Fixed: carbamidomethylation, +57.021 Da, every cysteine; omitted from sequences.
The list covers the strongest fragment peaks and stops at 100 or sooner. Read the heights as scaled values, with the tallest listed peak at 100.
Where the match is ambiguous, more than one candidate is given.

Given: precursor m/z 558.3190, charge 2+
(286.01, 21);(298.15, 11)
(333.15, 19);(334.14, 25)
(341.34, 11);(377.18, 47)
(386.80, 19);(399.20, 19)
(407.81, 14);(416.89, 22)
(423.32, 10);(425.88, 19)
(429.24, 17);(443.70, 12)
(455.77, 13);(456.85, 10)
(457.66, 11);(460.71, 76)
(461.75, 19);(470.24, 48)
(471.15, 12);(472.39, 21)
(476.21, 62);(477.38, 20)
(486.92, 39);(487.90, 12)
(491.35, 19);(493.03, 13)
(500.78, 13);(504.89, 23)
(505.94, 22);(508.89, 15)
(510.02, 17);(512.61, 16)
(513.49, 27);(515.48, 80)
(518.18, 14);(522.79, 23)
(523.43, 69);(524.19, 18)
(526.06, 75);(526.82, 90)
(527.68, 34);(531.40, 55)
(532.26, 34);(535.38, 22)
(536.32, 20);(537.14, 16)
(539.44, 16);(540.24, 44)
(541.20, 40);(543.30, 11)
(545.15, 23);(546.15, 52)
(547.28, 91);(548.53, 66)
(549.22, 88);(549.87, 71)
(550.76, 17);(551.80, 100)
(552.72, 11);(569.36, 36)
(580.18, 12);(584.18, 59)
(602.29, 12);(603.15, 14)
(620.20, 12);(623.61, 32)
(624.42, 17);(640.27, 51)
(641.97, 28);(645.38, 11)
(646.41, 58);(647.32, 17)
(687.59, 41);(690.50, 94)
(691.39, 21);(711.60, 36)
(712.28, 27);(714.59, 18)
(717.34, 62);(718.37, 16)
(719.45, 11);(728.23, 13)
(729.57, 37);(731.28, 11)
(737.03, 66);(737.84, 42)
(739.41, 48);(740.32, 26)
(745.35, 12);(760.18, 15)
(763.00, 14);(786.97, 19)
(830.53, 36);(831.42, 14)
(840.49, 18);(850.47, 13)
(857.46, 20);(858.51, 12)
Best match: GDILAVAVTEK
Confidence: 99%
Modifications: none
Molecular formula: C49H86N12O17
Share of listed intensity explained: 25%
Order taken from the database: G1-I3, E10-K11
What each peak is: y3 377.18, b4 399.20, b5 470.24, b5 M+1 471.15, y4 476.21, y4 M+1 477.38, y5 547.28, precursor-H2O++ 549.22, b6 569.36, b7 640.27, y6 646.41, y6 M+1 647.32, y7 717.34, y7 M+1 718.37, b8 739.41, b8 M+1 740.32, y8 830.53, y8 M+1 831.42, b9 840.49

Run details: Enzymatic digestion was performed using trypsin. For these spectra the fragmentation method was CID. The fragment scans are low resolution (about ±0.5 m/z).